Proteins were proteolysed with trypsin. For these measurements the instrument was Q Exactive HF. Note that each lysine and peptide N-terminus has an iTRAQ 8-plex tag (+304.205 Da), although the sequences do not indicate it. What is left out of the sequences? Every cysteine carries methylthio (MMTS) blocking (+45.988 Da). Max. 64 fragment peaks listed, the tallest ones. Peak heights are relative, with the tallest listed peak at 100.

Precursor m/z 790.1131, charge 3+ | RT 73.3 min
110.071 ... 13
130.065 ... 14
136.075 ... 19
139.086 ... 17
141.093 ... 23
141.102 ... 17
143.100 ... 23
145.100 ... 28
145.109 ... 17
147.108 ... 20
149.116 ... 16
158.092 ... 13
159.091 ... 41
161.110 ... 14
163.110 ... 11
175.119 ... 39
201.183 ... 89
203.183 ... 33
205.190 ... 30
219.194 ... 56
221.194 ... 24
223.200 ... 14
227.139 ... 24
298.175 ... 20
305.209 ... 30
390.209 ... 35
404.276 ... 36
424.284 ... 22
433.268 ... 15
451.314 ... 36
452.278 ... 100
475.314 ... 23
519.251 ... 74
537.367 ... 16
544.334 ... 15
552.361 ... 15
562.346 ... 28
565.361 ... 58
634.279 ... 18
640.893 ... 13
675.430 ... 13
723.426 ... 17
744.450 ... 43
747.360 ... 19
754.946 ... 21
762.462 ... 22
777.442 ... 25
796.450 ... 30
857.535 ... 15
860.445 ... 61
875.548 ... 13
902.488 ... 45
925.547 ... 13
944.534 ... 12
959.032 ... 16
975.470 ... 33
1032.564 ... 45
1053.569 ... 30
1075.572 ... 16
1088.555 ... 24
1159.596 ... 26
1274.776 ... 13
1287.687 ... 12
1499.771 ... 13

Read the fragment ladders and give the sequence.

The precursor m/z of 790.1131 at charge 3+ translates to a neutral mass of 2367.317 Da.

y ladder (C-terminus first), start = water + proton (19.018):
y1 175.119: +156.101 = R
y? 390.209: +215.090 = a gap that fits N + T, or Q + S (order open)
y? 519.251: +129.042 = E
y? 634.279: +115.028 = D
y? 747.360: +113.081 = L/I
y? 860.445: +113.085 = L/I
y? 975.470: +115.025 = D
y? 1088.555: +113.085 = L/I
y? 1159.596: +71.041 = A
What remains between the final y ion and the whole peptide (MH+)? 1208.73 = a stretch of undetermined residues

b series, reading in from the N-terminus, initial value a proton (1.007):
b1 452.278: +451.271 = F with the terminal +304.21
b2 565.361: +113.083 = L/I
b4 777.442: +212.081 = a gap that fits D + P (order open)

Given the precursor mass, the b ion at 777.442 and the y ion at 1159.596 break bonds that are 432.29 apart: K(+304.21)

Putting the steps together: FL[gap 212.081]KALDLLDE[gap 215.090]R. This is not a full sequence. L is written for L/I.

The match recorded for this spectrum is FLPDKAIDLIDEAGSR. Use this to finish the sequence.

212.081: PD, 212.080 by calculation
215.090: AGS, 215.091 by calculation
Peptide mass: 2367.326 Da (calculated).

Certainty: 0.99
Peak annotations: 175.119 (y1), 390.209 (y4), 519.251 (y5), 634.279 (y6), 747.360 (y7), 860.445 (y8), 975.470 (y9), 1088.555 (y10), 1159.596 (y11), 796.450 (y12(2+)), 902.488 (y14(2+)), 959.032 (y15(2+)), 452.278 (b1), 565.361 (b2), 777.442 (b4), 640.893 (b6(2+)), 754.946 (b8(2+)), 925.547 (b11(2+)), 158.092 (y1-NH3), 424.284 (a1), 537.367 (a2), 944.534 (internal PDKAID), 305.209 (cleaved tag)